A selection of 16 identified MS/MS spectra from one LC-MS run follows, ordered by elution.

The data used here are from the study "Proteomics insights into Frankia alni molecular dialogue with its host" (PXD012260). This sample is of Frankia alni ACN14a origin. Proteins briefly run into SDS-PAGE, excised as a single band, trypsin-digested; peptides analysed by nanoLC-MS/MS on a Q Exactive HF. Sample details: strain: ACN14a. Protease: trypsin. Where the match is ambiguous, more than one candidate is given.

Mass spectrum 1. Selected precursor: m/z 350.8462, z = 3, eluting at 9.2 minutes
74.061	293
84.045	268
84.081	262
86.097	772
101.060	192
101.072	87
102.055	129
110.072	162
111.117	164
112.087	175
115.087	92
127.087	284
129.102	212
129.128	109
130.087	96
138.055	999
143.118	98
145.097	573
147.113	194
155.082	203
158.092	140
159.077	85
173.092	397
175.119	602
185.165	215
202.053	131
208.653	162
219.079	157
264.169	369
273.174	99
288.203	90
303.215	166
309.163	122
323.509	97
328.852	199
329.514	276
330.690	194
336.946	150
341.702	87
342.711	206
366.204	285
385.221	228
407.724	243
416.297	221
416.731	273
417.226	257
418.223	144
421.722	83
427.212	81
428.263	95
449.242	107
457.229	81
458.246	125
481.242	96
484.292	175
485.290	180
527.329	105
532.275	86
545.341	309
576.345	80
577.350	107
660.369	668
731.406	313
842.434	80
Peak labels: 147.11 is y1+, 74.06 is y1++, 303.22 is y2+, 416.30 is y3+, 208.65 is y3++, 545.34 is y4+, 273.17 is y4++, 660.37 is y5+, 330.69 is y5++, 731.41 is y6+, 366.20 is y6++, 416.73 is y7++, 219.08 is b2+, 129.10 is y1-H2O+, 130.09 is y1-NH3+, 527.33 is y4-H2O+, 264.17 is y4-H2O++, 407.72 is y7-H2O++, 481.24 is y8-H2O++, 155.08 is b2-CH4SO+, 329.51 is parent-CH4SO+++, 84.05 is E-H2O immonium, 84.08 is K-NH3 immonium, 86.10 is L/I immonium, 102.06 is E immonium, 112.09 is R-NH3 immonium
Proposed peptide: AM[Oxidation]TADEIRK - 0.99
Precursor error: -0.7 ppm | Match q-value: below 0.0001 | Protein: Large ribosomal subunit protein uL10 (rplJ, Q0RRT3) | Organism: Frankia alni | Measured neutral mass: 1049.517 Da

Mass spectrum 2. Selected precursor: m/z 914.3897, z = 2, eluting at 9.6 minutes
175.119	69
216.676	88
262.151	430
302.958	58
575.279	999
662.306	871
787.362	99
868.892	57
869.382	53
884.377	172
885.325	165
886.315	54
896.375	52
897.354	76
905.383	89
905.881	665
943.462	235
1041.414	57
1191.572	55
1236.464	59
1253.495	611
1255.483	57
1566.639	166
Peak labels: 175.12 is y1+, 262.15 is y2+, 575.28 is y5+, 787.36 is y7+, 943.46 is y8+, 662.31 is y12++, 885.33 is b9+, 1041.41 is b10+, 1253.50 is b12+, 1566.64 is b15+, 1236.46 is b12-NH3+, 905.38 is parent-H2O++, 905.88 is parent-NH3++
Proposed peptide: C[Carbamidomethyl]AASDAGHDRPDSPESR - 0.90
Precursor error: +2.5 ppm | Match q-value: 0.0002 | Protein: BD-FAE-like domain-containing protein (FRAAL4242, Q0RHY9) | Organism: Frankia alni | Measured neutral mass: 1826.765 Da

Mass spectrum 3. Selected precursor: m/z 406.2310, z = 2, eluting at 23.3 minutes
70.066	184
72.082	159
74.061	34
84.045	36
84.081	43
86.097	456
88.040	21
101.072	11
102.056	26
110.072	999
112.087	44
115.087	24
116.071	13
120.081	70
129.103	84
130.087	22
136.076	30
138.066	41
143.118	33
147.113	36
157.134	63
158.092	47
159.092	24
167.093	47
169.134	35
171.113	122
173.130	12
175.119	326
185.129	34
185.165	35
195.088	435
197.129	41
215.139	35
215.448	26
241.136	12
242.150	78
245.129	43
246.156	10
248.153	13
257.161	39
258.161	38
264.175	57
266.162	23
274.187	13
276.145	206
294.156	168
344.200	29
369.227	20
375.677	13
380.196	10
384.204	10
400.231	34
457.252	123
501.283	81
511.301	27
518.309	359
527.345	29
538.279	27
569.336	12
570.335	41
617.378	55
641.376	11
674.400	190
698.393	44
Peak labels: 175.12 is y1+, 274.19 is y2+, 518.31 is y4+, 617.38 is y5+, 674.40 is y6+, 195.09 is b2+, 294.16 is b3+, 538.28 is b5+, 158.09 is y1-NH3+, 257.16 is y2-NH3+, 501.28 is y4-NH3+, 276.15 is b3-H2O+, 167.09 is a2+, 266.16 is a3+, 169.13 is int VP-CO, 197.13 is int VP, 245.13 is int PF, 344.20 is int VPF, 70.07 is P immonium, 72.08 is V immonium, 110.07 is H immonium, 112.09 is R-NH3 immonium, 120.08 is F immonium
Proposed peptide: HGVPFVR - 0.99
Precursor error: -3.2 ppm | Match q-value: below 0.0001 | Protein: Uridine phosphorylase (FRAAL4002, Q0RIM4) | Organism: Frankia alni | Measured neutral mass: 810.447 Da

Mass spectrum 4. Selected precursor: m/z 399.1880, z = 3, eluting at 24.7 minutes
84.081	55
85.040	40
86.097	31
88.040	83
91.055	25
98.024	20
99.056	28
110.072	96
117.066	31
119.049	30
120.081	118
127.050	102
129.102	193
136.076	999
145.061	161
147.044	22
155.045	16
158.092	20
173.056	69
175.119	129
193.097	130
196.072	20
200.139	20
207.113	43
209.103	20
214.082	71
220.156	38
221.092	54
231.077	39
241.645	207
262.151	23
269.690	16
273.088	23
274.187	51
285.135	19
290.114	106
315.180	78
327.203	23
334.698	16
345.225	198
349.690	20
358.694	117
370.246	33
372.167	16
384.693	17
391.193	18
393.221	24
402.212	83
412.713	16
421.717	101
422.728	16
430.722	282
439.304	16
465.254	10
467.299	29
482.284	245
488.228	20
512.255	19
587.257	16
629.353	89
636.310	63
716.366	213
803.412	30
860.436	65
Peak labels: 175.12 is y1+, 274.19 is y2+, 345.23 is y3+, 482.28 is y4+, 241.65 is y4++, 629.35 is y5+, 315.18 is y5++, 358.69 is y6++, 803.41 is y7+, 402.21 is y7++, 860.44 is y8+, 430.72 is y8++, 512.26 is y9++, 173.06 is b2+, 158.09 is y1-NH3+, 465.25 is y4-NH3+, 349.69 is y6-H2O++, 421.72 is y8-H2O++, 155.05 is b2-H2O+, 88.04 is a1+, 145.06 is a2+, 193.10 is int GY-CO, 209.10 is int HA, 221.09 is int GY, 285.14 is int FH, 372.17 is int SFH, 110.07 is H immonium, 120.08 is F immonium, 136.08 is Y immonium
Proposed peptide: DGYGSSFHAVR - 0.99
Precursor error: +0.3 ppm | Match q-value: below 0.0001 | Protein: Dioxygenase hydroxylase component alpha subunit (FRAAL3402, Q0RKB2) | Organism: Frankia alni | Measured neutral mass: 1194.542 Da

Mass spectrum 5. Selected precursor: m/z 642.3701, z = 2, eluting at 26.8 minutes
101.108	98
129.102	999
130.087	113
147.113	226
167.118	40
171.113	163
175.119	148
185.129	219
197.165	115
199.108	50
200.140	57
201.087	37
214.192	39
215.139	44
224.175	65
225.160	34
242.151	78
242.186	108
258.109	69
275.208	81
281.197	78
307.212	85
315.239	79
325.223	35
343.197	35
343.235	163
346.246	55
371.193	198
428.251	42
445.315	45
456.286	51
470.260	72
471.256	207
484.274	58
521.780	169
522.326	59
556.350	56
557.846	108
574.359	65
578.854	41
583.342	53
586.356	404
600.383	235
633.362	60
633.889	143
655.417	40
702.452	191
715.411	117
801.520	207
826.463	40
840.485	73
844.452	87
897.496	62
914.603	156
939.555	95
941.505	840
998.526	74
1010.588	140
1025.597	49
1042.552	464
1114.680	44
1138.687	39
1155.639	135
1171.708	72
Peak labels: 175.12 is y1+, 600.38 is y6+, 715.41 is y7+, 844.45 is y8+, 941.51 is y9+, 471.26 is y9++, 1042.55 is y10+, 521.78 is y10++, 1155.64 is y11+, 242.19 is b2+, 343.24 is b3+, 371.19 is b7++, 224.18 is b2-H2O+, 225.16 is b2-NH3+, 325.22 is b3-H2O+, 101.11 is a1+, 214.19 is a2+, 315.24 is a3+, 633.36 is parent-H2O++
Proposed peptide: KITPEDGGVIVR - 0.99
Precursor error: +0.9 ppm | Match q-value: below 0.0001 | Protein: Ribonuclease E (FRAAL1923, Q0RPG0) | Organism: Frankia alni | Measured neutral mass: 1282.726 Da
Another precursor seems to contribute: IGAELVKEVAKK, 2+, precursor 642.90. Ions: 147.11 is y1+, 171.11 is b2+, 242.15 is b3+, 275.21 is y2+, 346.25 is y3+, 445.32 is y4+, 484.27 is b5+, 574.36 is y5+, 583.34 is b6+, 702.45 is y6+, 801.52 is y7+, 840.49 is b8+, 914.60 is y8+, 939.56 is b9+, 1010.59 is b10+, 1114.68 is y10+, 1138.69 is b11+, 1171.71 is y11+

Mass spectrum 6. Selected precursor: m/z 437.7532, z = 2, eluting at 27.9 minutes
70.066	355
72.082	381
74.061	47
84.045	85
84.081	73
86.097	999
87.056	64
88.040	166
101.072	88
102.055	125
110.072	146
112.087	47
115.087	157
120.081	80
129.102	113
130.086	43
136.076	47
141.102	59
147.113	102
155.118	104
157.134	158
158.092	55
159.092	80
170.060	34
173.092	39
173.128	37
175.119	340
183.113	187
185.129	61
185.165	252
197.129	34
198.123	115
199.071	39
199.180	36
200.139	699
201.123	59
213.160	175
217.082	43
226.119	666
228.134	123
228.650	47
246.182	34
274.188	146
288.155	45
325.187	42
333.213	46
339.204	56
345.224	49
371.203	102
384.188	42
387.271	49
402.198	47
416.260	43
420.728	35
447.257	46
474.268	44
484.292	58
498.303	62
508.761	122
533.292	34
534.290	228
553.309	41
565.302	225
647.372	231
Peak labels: 147.11 is y1+, 246.18 is y2+, 333.21 is y3+, 447.26 is y4+, 534.29 is y5+, 647.37 is y6+, 228.13 is b2+, 129.10 is y1-H2O+, 130.09 is y1-NH3+, 87.06 is a1+, 200.14 is a2+, 402.20 is int LSNS, 72.08 is V immonium, 84.08 is K-NH3 immonium, 86.10 is L/I immonium
Proposed peptide: NLLSNSVK - 0.99
Precursor error: -0.2 ppm | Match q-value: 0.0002 | Protein: Circadian input-output histidine kinase CikA (FRAAL6414, Q0RBZ3) | Organism: Frankia alni | Measured neutral mass: 873.492 Da

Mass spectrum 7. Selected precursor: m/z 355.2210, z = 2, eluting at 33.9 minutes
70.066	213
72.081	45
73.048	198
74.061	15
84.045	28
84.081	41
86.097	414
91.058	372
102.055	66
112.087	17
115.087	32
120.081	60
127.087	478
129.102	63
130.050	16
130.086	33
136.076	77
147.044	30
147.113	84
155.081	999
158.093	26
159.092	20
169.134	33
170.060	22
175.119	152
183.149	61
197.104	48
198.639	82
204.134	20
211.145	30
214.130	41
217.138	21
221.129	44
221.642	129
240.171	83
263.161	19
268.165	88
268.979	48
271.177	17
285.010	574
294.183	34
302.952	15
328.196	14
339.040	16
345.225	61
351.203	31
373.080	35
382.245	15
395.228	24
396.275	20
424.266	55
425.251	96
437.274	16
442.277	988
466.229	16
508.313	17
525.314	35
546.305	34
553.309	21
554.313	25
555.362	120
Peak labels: 175.12 is y1+, 345.23 is y3+, 442.28 is y4+, 221.64 is y4++, 555.36 is y5+, 155.08 is b2+, 268.17 is b3+, 158.09 is y1-NH3+, 271.18 is y2-NH3+, 328.20 is y3-NH3+, 425.25 is y4-NH3+, 127.09 is a2+, 240.17 is a3+, 183.15 is int PL-CO, 211.15 is int PL, 70.07 is P immonium, 86.10 is L/I immonium, 112.09 is R-NH3 immonium
Proposed peptide: GPLPGLR - 0.95
Precursor error: -1.1 ppm | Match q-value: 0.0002 | Protein: 3'-phosphate/5'-hydroxy nucleic acid ligase (FRAAL4283, Q0RHU8) | Organism: Frankia alni | Measured neutral mass: 708.427 Da
Another precursor seems to contribute: GRPLELTFK, 3+, precursor 354.21. Ions: 147.11 is y1+, 214.13 is b2+, 294.18 is y2+, 395.23 is y3+, 424.27 is b4+, 508.31 is y4+, 553.31 is b5+

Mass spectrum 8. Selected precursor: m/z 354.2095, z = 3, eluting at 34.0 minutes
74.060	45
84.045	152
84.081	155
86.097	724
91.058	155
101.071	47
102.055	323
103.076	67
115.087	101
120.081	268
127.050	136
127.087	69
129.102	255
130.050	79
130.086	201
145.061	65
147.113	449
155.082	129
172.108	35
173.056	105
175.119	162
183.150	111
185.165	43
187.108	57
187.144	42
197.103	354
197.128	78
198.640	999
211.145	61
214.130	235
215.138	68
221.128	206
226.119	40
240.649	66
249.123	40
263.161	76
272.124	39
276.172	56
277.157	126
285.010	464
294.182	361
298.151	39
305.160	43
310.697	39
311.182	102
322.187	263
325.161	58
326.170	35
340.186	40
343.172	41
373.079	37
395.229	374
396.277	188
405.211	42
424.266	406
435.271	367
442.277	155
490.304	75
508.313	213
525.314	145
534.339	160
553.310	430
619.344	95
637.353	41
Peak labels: 147.11 is y1+, 74.06 is y1++, 294.18 is y2+, 395.23 is y3+, 508.31 is y4+, 637.35 is y5+, 214.13 is b2+, 311.18 is b3+, 424.27 is b4+, 553.31 is b5+, 277.16 is b5++, 129.10 is y1-H2O+, 130.09 is y1-NH3+, 276.17 is y2-H2O+, 490.30 is y4-H2O+, 619.34 is y5-H2O+, 197.10 is b2-NH3+, 525.31 is a5+, 183.15 is int PL-CO, 187.14 is int LT-CO, 197.13 is int LT-H2O, 211.15 is int PL, 215.14 is int LT, 221.13 is int TF-CO, 249.12 is int TF, 340.19 is int PLE, 84.05 is E-H2O immonium, 84.08 is K-NH3 immonium, 86.10 is L/I immonium, 102.06 is E immonium, 120.08 is F immonium
Proposed peptide: GRPLELTFK - 0.99
Precursor error: -0.9 ppm | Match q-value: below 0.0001 | Protein: Transcriptional regulatory protein glnR (FRAAL0936, Q0RS63) | Organism: Frankia alni | Measured neutral mass: 1059.607 Da

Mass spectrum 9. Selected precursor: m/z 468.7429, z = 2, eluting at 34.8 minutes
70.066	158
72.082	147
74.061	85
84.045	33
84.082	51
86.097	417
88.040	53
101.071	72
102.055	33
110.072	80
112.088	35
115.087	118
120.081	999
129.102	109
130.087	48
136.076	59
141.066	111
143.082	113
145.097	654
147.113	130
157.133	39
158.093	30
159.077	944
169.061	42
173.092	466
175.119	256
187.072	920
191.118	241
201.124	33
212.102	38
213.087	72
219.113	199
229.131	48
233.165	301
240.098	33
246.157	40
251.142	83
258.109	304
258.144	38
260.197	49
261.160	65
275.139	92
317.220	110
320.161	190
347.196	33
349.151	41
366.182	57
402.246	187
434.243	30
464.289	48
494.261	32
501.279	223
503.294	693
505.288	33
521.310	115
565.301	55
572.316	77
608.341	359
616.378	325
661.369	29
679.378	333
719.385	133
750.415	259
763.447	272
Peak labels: 147.11 is y1+, 260.20 is y2+, 317.22 is y3+, 464.29 is y4+, 521.31 is y5+, 261.16 is y5++, 608.34 is y6+, 679.38 is y7+, 750.42 is y8+, 187.07 is b2+, 258.11 is b3+, 129.10 is y1-H2O+, 130.09 is y1-NH3+, 661.37 is y7-H2O+, 169.06 is b2-H2O+, 240.10 is b3-H2O+, 88.04 is a1+, 159.08 is a2+, 115.09 is int AA-CO, 143.08 is int AA, 349.15 is int SGFG, 84.08 is K-NH3 immonium, 86.10 is L/I immonium, 120.08 is F immonium
Proposed peptide: DAAASGFGLK - 0.99
Precursor error: +0.0 ppm | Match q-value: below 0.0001 | Protein: Citrate lyase beta chain (PRO-3S)-CITE (CITRASE) (CITRATASE) (CITRITASE) (CITRIDESMOLASE) (CITRASE ALDOLASE) (citE, Q0RL44) | Organism: Frankia alni | Measured neutral mass: 935.471 Da
Another precursor seems to contribute: TAFITGVAR, 2+, precursor 468.27. Ions: 173.09 is b2+, 175.12 is y1+, 246.16 is y2+, 320.16 is b3+, 402.25 is y4+, 503.29 is y5+, 616.38 is y6+, 763.45 is y7+

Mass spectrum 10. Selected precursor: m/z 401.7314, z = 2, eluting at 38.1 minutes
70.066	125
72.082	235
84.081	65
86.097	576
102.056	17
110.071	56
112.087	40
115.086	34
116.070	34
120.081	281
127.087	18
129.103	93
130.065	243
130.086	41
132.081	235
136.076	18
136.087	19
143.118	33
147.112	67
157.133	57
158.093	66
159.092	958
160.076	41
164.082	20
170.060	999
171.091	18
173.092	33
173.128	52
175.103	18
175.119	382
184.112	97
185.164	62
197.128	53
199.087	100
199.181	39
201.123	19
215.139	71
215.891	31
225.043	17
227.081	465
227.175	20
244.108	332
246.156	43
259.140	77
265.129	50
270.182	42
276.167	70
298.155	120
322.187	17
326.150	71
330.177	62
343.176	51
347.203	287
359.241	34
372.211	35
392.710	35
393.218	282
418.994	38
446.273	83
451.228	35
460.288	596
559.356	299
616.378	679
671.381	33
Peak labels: 175.12 is y1+, 276.17 is y2+, 347.20 is y3+, 460.29 is y4+, 559.36 is y5+, 616.38 is y6+, 244.11 is b2+, 343.18 is b3+, 158.09 is y1-NH3+, 259.14 is y2-NH3+, 330.18 is y3-NH3+, 393.22 is parent-NH3++, 173.09 is int AT, 270.18 is int GVL, 72.08 is V immonium, 86.10 is L/I immonium, 112.09 is R-NH3 immonium, 159.09 is W immonium
Proposed peptide: WGVLATR - 0.99
Precursor error: -1.8 ppm | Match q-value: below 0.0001 | Protein: Phosphoribosylformylglycinamidine synthase subunit PurL (purL, Q0RB35) | Organism: Frankia alni | Measured neutral mass: 801.448 Da

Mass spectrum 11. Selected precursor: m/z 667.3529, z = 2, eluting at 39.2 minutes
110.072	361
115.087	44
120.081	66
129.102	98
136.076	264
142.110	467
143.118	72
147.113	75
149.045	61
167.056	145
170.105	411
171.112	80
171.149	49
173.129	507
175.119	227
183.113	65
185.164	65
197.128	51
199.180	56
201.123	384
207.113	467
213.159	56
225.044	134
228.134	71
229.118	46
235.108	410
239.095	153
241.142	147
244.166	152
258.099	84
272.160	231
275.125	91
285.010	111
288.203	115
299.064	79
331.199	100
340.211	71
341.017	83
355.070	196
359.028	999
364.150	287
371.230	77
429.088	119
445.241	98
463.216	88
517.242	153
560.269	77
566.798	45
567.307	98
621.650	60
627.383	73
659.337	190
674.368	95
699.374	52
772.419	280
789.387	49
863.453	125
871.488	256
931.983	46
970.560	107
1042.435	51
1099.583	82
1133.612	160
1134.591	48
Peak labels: 147.11 is y1+, 244.17 is y2+, 331.20 is y3+, 445.24 is y4+, 560.27 is y5+, 659.34 is y6+, 772.42 is y7+, 871.49 is y8+, 970.56 is y9+, 235.11 is b2+, 364.15 is b3+, 463.22 is b4+, 129.10 is y1-H2O+, 207.11 is a2+, 136.08 is Y immonium
Proposed peptide: AYEVVIVDNSPK - 0.99
Precursor error: -1.0 ppm | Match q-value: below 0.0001 | Protein: dTDP-Rha:a-D-GlcNAc-diphosphoryl polyprenol, a-3-L-rhamnosyl transferase (FRAAL1254, Q0RRA5) | Organism: Frankia alni | Measured neutral mass: 1332.691 Da

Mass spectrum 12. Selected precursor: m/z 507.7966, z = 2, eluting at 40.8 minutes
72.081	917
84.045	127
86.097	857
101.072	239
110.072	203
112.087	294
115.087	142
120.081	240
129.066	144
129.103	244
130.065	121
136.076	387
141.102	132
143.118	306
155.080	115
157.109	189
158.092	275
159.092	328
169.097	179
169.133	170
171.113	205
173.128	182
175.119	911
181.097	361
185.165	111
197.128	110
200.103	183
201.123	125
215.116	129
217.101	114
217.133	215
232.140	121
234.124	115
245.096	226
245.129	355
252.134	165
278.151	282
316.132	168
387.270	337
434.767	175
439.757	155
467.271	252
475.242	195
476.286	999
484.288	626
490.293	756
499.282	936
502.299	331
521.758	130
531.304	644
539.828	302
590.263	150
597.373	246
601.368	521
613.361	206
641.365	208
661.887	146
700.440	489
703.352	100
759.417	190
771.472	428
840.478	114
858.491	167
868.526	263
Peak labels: 175.12 is y1+, 232.14 is y2+, 531.30 is y4+, 759.42 is y6+, 858.49 is y7+, 484.29 is b4+, 597.37 is b5+, 840.48 is b7+, 157.11 is y1-H2O+, 158.09 is y1-NH3+, 215.12 is y2-NH3+, 499.28 is parent-NH3++, 72.08 is V immonium, 86.10 is L/I immonium, 112.09 is R-NH3 immonium, 159.09 is W immonium
Proposed peptide: RVLDLWGR - 0.99
Precursor error: +1.6 ppm | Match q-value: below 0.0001 | Protein: Pup--protein ligase (pafA, Q0RLT2) | Organism: Frankia alni | Measured neutral mass: 1013.579 Da
Another precursor seems to contribute: M[Oxidation]PAVVDLVR, 2+, precursor 508.28. Ions: 245.10 is b2+, 316.13 is b3+, 387.27 is y3+, 502.30 is y4+, 601.37 is y5+, 700.44 is y6+, 771.47 is y7+, 868.53 is y8+

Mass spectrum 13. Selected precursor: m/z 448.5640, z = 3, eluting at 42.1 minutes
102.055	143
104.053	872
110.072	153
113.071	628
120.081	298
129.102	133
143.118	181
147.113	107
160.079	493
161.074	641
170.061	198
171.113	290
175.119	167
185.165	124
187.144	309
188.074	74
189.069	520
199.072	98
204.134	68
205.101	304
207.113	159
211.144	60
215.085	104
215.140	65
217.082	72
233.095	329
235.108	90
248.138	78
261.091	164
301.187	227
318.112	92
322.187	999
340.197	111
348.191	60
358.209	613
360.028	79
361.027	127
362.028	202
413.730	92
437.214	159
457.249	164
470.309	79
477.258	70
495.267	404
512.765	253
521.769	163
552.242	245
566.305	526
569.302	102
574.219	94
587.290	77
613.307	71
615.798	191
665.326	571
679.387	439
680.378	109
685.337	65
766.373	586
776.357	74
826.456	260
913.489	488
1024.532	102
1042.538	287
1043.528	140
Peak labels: 147.11 is y1+, 204.13 is y2+, 301.19 is y3+, 358.21 is y4+, 495.27 is y5+, 248.14 is y5++, 566.31 is y6+, 679.39 is y7+, 340.20 is y7++, 826.46 is y8+, 413.73 is y8++, 913.49 is y9+, 457.25 is y9++, 1042.54 is y10+, 521.77 is y10++, 587.29 is y11++, 615.80 is y12++, 171.11 is b2+, 129.10 is y1-H2O+, 512.77 is y10-H2O++, 143.12 is a2+, 161.07 is int GM-CO, 189.07 is int GM, 199.07 is int ES-H2O, 207.11 is int SF-CO, 217.08 is int ES, 233.10 is int ME-CO, 235.11 is int SF, 261.09 is int ME, 318.11 is int GME, 322.19 is int LAH, 348.19 is int SFL, 102.06 is E immonium, 104.05 is M immonium, 110.07 is H immonium, 120.08 is F immonium
Proposed peptide: IGMESFLAHGPGK - 0.99
Precursor error: -0.1 ppm | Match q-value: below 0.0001 | Protein: enoyl-CoA hydratase (echA, Q0RDG2) | Organism: Frankia alni | Measured neutral mass: 1342.670 Da

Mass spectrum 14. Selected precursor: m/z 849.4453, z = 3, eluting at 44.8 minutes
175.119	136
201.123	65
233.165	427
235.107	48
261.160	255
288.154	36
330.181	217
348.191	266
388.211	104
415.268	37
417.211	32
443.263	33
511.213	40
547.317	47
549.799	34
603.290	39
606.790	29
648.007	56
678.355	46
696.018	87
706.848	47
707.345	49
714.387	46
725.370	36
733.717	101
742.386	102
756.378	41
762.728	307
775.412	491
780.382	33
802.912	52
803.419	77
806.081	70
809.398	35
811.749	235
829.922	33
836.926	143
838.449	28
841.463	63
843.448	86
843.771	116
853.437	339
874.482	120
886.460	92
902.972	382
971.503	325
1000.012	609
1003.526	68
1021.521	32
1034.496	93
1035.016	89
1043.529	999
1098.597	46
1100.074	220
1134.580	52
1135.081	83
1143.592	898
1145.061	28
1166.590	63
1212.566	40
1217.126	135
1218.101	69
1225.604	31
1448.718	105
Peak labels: 175.12 is y1+, 547.32 is y5+, 678.36 is y6+, 775.41 is y7+, 388.21 is y7++, 874.48 is y8+, 1003.53 is y9+, 1166.59 is y10+, 1448.72 is y13+, 802.91 is y14++, 853.44 is y15++, 902.97 is y16++, 971.50 is y17++, 1000.01 is y18++, 1043.53 is y19++, 1100.07 is y20++, 733.72 is y20+++, 1143.59 is y21++, 762.73 is y21+++, 1217.13 is y22++, 811.75 is y22+++, 261.16 is b2+, 348.19 is b3+, 742.39 is b7+, 841.46 is b8+, 1098.60 is b10+, 836.93 is b15++, 886.46 is b16++, 1035.02 is y19-NH3++, 1134.58 is y21-H2O++, 1135.08 is y21-NH3++, 330.18 is b3-H2O+, 443.26 is b4-H2O+, 233.17 is a2+, 843.45 is parent-H2O+++, 843.77 is parent-NH3+++, 201.12 is int SL, 235.11 is int FS, 288.15 is int SLS, 803.42 is y14++ isotope
Proposed peptide: IFSLSGHVTRPGQYEVPMGTTLR - 0.99
Precursor error: +1.2 ppm | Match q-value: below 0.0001 | Protein: NADH-quinone oxidoreductase subunit F (nuoF, Q0RRW3) | Organism: Frankia alni | Measured neutral mass: 2545.314 Da

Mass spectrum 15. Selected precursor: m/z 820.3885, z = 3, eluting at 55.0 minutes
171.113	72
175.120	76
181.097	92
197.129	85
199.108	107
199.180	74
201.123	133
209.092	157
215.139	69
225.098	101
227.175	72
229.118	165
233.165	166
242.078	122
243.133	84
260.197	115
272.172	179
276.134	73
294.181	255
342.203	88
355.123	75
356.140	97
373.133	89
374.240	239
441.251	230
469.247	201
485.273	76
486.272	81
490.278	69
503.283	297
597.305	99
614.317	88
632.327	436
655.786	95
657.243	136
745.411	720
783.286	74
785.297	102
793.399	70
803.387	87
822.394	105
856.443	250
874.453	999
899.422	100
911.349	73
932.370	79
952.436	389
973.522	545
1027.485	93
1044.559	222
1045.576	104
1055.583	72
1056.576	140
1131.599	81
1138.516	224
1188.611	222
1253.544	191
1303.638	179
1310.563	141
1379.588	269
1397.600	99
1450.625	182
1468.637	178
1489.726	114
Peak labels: 260.20 is y2+, 374.24 is y3+, 503.28 is y4+, 632.33 is y5+, 745.41 is y6+, 874.45 is y7+, 973.52 is y8+, 1044.56 is y9+, 1131.60 is y10+, 1188.61 is y11+, 1303.64 is y12+, 1489.73 is y13+, 485.27 is y4-H2O+, 614.32 is y5-H2O+, 856.44 is y7-H2O+, 209.09 is b2-H2O+, 469.25 is b4-H2O+, 597.31 is b5-H2O+, 952.44 is b8-H2O+, 1138.52 is b9-H2O+, 1253.54 is b10-H2O+, 1310.56 is b11-H2O+, 655.79 is b11-H2O++, 1397.60 is b12-H2O+, 1468.64 is b13-H2O+, 199.11 is a2+, 171.11 is int AV, 201.12 is int VE-CO, 215.14 is int EL-CO, 225.10 is int SH, 229.12 is int VE, 243.13 is int EL, 276.13 is int FQ, 342.20 is int VEL, 355.12 is int EEN-H2O, 356.14 is int SHM, 373.13 is int EEN, 486.27 is int PLFQ
Proposed peptide: EPLFQSHMWDGSAVELEENLK - 0.99
Precursor error: -1.5 ppm | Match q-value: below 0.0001 | Protein: Fructose-bisphosphate aldolase (fbaA, Q0RBA8) | Organism: Frankia alni | Measured neutral mass: 2458.144 Da

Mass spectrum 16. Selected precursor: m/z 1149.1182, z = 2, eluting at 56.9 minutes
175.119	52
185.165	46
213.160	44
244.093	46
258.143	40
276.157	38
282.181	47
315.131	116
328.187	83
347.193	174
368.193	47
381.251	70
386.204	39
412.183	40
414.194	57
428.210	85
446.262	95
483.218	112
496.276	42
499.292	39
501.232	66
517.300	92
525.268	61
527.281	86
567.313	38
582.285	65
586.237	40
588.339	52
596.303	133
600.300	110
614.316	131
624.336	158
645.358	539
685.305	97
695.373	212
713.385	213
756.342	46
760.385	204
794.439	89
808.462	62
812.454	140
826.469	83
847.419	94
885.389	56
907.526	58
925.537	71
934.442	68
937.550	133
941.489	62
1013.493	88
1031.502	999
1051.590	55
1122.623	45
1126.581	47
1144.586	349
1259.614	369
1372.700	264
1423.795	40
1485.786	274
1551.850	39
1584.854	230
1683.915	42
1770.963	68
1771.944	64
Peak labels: 276.16 is y2+, 347.19 is y3+, 446.26 is y4+, 517.30 is y5+, 588.34 is y6+, 645.36 is y7+, 213.16 is b2+, 328.19 is b3+, 527.28 is b6+, 614.32 is b7+, 713.39 is b8+, 812.45 is b9+, 925.54 is b10+, 258.14 is y2-H2O+, 499.29 is y5-H2O+, 1013.49 is y11-NH3+, 1126.58 is y12-NH3+, 596.30 is b7-H2O+, 695.37 is b8-H2O+, 794.44 is b9-H2O+, 907.53 is b10-H2O+, 185.17 is a2+, 244.09 is int DAG, 315.13 is int DAGA
Proposed peptide: LVDAGASVVLLDLPSSNGAAVAEK isolated at M+1 - 0.90
Measured neutral mass: 2296.222 Da (M+1 peak)